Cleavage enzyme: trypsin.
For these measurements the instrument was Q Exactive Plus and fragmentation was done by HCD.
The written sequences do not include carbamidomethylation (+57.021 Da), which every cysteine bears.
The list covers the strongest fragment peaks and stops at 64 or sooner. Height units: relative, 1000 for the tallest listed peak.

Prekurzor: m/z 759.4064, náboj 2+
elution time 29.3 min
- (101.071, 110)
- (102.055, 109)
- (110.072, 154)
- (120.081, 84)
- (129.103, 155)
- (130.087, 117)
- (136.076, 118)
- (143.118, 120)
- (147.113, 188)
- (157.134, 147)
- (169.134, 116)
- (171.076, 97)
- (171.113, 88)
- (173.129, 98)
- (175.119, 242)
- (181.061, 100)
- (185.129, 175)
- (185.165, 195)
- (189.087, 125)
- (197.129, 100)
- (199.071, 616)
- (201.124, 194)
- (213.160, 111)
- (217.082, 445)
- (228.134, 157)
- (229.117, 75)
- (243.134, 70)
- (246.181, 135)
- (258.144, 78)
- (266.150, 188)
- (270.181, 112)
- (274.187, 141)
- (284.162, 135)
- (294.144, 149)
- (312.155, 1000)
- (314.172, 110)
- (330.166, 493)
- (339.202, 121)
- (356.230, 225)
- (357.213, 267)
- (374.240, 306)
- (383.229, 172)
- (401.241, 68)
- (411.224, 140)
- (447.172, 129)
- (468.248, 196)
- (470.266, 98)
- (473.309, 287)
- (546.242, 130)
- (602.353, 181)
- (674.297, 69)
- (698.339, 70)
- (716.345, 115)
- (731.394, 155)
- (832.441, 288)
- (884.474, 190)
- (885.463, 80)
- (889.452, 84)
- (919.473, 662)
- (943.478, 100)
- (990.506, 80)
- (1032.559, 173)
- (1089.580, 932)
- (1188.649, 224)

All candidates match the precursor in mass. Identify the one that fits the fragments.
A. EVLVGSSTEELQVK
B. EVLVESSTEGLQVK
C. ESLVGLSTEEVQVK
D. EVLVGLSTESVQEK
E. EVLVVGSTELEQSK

Answer C: ESLVGLSTEEVQVK. Matched b and y fragment ions: 4 for A, 4 for B, 13 for C, 2 for D and 2 for E.

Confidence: 0.99
Marked peaks:
* 312.155 = b3-H2O
* 1089.580 = y10
* 919.473 = y8
* 199.071 = b2-H2O
* 330.166 = b3
* 217.082 = b2
* 374.240 = y3
* 832.441 = y7
* 473.309 = y4
* 357.213 = y3-NH3
* 356.230 = y3-H2O
* 1188.649 = y11
* 468.248 = b5-H2O
* 185.165 = internal-LV-CO
* 201.124 = internal-SL
* 147.113 = y1
* 602.353 = y5
* 1032.559 = y9
* 228.134 = internal-VQ
* 731.394 = y6
* 129.103 = y1-H2O
* 411.224 = b4-H2O
* 246.181 = y2
* 447.172 = internal-STEE
* 189.087 = a2
* 143.118 = internal-GL-CO
* 130.087 = y1-NH3
* 270.181 = internal-LVG
* 213.160 = internal-LV
* 101.071 = imm. Q
* 102.055 = a1
* 173.129 = internal-SL-CO
* 171.113 = internal-GL
* 258.144 = internal-GLS
* 229.117 = internal-EV